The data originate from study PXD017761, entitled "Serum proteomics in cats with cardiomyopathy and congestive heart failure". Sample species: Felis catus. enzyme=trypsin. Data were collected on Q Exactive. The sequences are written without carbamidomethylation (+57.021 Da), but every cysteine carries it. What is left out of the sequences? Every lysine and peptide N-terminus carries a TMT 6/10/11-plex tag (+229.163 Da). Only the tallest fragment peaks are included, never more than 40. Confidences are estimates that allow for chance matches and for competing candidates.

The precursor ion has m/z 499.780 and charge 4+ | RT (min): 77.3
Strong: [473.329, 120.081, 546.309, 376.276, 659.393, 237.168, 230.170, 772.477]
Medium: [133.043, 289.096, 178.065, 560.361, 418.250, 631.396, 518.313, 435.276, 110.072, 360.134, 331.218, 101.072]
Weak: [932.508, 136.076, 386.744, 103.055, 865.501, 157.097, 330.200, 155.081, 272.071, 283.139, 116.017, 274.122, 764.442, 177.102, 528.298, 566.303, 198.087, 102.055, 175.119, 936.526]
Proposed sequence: TSQLLCQATGFSPK, probability 99%
Modified residues: only the fixed ones
Calculated monoisotopic mass: 1995.0865 Da
Intensity explained: 85%
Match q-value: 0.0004
Precursor neutral mass: 1995.091 Da
Order not fixed by the main ion series: Q7-A8, T9-F11
Peak labels: 376.276 (y1), 473.329 (y2), 237.168 (y2 2+), 560.361 (y3), 865.501 (y6), 331.218 (b1), 418.250 (b2), 546.309 (b3), 659.393 (b4), 772.477 (b5), 932.508 (b6), 528.298 (b3-H2O), 518.313 (a3), 631.396 (a4), 274.122 (internal-LC), 289.096 (internal-CQ), 360.134 (internal-CQA), 101.072 (imm. Q), 120.081 (imm. F), 133.043 (imm. C(cam)), 230.170 (intact tag)